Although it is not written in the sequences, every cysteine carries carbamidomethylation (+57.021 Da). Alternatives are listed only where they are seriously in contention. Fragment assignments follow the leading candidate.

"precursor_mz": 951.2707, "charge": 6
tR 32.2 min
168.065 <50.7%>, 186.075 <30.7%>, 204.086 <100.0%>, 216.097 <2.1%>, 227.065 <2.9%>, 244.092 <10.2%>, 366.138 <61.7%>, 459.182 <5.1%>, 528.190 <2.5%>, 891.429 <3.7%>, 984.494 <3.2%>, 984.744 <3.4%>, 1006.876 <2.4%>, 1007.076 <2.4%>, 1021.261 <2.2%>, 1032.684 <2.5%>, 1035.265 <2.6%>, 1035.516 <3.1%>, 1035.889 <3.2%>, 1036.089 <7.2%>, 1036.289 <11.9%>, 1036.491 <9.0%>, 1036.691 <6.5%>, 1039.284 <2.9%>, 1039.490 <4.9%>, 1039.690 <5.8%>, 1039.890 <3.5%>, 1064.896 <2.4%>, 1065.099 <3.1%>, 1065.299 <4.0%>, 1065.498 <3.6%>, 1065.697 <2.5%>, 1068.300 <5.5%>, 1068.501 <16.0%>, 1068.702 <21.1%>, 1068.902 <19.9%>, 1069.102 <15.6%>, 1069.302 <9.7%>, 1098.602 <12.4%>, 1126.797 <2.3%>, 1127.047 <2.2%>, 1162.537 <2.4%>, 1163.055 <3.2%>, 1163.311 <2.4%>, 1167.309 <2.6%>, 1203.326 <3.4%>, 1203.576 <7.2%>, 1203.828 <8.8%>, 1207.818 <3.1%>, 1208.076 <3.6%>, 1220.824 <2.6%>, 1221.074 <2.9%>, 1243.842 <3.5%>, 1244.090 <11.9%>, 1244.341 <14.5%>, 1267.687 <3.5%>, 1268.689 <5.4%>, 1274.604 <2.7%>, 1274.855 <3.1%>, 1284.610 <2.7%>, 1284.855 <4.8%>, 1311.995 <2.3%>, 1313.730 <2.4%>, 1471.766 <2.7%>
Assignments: no ion series assigned
Suggested sequence: unidentified
Measured neutral mass: 5701.581 Da

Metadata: Proteins were subjected to digestion with trypsin. Spectra were acquired by HCD fragmentation.